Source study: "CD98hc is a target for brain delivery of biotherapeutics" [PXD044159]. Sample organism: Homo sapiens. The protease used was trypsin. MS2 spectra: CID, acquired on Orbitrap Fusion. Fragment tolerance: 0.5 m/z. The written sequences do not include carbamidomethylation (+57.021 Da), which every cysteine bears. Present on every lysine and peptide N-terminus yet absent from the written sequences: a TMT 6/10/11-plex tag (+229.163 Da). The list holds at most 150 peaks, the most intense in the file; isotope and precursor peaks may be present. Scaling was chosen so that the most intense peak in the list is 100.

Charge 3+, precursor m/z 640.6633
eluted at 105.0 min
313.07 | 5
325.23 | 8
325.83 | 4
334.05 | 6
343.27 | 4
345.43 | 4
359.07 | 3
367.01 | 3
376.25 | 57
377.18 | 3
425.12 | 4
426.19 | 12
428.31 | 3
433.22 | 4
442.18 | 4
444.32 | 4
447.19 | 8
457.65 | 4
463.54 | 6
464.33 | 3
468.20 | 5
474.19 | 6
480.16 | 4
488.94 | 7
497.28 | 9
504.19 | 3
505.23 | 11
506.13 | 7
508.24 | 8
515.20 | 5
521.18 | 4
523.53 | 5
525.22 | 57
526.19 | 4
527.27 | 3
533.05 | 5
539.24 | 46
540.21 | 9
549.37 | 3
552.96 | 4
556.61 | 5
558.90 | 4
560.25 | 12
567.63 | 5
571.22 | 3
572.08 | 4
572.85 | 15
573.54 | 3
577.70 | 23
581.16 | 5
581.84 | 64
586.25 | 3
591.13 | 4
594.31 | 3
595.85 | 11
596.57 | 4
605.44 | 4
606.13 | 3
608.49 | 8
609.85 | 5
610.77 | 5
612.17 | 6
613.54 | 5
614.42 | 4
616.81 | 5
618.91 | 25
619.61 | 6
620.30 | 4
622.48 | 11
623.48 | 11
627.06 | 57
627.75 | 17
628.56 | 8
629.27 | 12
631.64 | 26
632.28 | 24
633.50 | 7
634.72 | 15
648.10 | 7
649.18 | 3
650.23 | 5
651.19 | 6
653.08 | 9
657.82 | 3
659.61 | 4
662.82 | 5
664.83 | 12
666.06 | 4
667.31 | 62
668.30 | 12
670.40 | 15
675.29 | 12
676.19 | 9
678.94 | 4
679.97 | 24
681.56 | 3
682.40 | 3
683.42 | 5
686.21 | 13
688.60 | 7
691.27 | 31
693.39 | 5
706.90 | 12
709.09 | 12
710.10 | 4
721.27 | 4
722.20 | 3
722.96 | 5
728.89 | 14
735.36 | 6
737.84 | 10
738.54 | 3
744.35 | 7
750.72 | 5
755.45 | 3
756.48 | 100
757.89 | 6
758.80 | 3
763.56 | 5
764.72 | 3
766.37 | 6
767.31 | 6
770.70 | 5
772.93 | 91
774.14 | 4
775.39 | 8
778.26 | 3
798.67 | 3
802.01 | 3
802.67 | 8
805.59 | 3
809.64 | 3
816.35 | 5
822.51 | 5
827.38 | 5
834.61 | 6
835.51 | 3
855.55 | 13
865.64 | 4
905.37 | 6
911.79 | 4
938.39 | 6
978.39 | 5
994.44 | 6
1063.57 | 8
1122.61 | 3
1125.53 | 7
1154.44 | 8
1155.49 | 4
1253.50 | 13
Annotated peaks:
376.25	y1 +K
539.24	y2 +Y
667.31	y3 +Q
766.37	y4 +V
474.19	b2 +ML
675.29	b4 +SN
994.44	b7 +FGD
1154.44	b8 +C
577.70	b8(2+)
1253.50	b9 +V
627.06	b9(2+)
691.27	b10(2+) +Q
772.93	b11(2+) +Y
634.72	precursor-18(3+)
377.18	y1 iso1
540.21	y2 iso1
668.30	y3 iso1
1155.49	b8 iso1
Matches:
1. MLSNFGDCVQYK (99%)
Formula: C79[13C]8H136N18[15N]2O24S2; Calculated monoisotopic mass: 1918.9687 Da; Error: -0.3 ppm; Backbone bonds with an ion: 7 of 11